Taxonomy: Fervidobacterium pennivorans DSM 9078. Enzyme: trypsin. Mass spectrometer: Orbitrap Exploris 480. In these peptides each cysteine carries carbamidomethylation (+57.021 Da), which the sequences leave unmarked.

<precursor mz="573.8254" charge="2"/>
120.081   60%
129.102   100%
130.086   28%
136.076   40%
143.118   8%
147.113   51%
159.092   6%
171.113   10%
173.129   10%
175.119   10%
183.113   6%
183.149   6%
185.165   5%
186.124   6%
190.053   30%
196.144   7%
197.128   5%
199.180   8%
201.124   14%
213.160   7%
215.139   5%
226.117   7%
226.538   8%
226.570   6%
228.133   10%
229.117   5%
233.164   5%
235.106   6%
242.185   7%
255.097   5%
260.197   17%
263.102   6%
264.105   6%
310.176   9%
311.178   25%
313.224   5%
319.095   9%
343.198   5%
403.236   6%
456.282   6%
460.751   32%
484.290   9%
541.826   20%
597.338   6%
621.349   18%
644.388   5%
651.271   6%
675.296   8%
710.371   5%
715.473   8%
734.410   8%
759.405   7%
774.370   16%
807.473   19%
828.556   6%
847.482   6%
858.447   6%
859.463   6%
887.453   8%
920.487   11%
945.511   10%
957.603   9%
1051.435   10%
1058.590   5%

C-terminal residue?
Lysine (K).

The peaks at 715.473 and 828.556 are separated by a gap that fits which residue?
Observed difference: 113.083. Matching residue: leucine or isoleucine (L/I). Residue mass: 113.084.

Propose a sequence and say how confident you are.
[Acetyl]-M[Oxidation]ELKDVILK
Conf.: 99%

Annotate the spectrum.
129.102 [y1-18], 130.086 [y1-17], 147.113 [y1], 190.053 [b1], 242.185 [y2-18], 255.097 [b2-64], 260.197 [y2], 319.095 [b2], 343.198 [int(KDV)], 456.282 [int(LKDV)], 541.826 [prec-64^2+], 675.296 [b5], 710.371 [b6-64], 715.473 [y6], 774.370 [b6], 828.556 [y7], 859.463 [a7], 887.453 [b7], 957.603 [y8]

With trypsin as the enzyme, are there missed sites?
Yes, 1: after K4.